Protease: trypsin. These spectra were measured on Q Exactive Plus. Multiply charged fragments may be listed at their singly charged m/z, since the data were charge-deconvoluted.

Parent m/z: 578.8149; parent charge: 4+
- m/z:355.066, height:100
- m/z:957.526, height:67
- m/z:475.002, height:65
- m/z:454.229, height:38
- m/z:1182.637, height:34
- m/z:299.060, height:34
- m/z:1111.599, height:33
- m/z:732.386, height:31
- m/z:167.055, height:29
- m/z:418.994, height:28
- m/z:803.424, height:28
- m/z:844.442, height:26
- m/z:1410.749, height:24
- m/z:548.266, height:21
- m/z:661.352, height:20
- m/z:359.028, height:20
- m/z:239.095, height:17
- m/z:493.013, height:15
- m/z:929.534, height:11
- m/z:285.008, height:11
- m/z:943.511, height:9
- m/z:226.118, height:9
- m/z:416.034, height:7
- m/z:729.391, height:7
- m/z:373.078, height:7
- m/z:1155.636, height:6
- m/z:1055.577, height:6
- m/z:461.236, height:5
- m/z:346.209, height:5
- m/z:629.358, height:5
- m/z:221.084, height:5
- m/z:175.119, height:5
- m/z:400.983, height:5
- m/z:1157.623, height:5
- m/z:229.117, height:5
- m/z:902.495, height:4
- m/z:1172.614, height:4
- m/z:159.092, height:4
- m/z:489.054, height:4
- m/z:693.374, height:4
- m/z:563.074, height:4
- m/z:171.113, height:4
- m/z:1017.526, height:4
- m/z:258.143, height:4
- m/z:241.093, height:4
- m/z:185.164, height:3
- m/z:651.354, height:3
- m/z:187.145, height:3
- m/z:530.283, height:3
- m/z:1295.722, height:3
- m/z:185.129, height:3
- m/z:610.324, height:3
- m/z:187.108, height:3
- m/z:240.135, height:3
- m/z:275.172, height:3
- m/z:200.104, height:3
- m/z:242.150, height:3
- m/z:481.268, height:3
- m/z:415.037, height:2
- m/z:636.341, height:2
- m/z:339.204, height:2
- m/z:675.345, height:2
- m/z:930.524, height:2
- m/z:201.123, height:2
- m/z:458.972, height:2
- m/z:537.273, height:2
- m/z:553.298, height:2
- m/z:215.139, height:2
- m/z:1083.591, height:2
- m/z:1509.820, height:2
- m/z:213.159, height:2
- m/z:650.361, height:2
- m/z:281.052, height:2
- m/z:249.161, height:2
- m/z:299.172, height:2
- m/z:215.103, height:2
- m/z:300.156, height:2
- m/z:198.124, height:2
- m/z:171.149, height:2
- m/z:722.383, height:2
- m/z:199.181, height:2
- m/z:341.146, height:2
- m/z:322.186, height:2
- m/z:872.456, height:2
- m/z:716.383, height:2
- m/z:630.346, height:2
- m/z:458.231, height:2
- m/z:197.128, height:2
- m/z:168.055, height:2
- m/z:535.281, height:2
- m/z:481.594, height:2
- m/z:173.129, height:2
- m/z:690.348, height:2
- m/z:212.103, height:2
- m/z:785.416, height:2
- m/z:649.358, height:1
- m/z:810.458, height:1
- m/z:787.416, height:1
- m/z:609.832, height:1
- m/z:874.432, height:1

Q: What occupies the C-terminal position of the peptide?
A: Lysine, written K.

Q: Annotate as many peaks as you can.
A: y2+ +QK at 275.172; y3+ +A at 346.209; y4+ +D at 461.236; y5+ +S at 548.266; y6+ +L at 661.352; y7+ +A at 732.386; y8+ +A at 803.424; y9+ +V at 902.495; y10+ +D at 1017.526; b2+ +LA at 185.129; b3+ +H at 322.186; b5+ +AH at 530.283; b6+ +V at 629.358; b7+ +S at 716.383; b8+ +A at 787.416; b9+ +G at 844.442; b10+ +L at 957.526; b12+ +PG at 1111.599; b13+ +A at 1182.637; b14+ +L at 1295.722; b15+ +D at 1410.749; b16+ +V at 1509.820; y2-NH3+ at 258.143; y8-H2O+ at 785.416; a10+ at 929.534; internal PGA at 226.118; internal AGL at 242.150; internal ALD at 300.156; internal AGLP at 339.204; internal PGALD at 454.229; internal PGALDV at 553.298

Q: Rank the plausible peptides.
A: LAHAHVSAGLPGALDVAALSDAQK
Assignment confidence: secure, 99%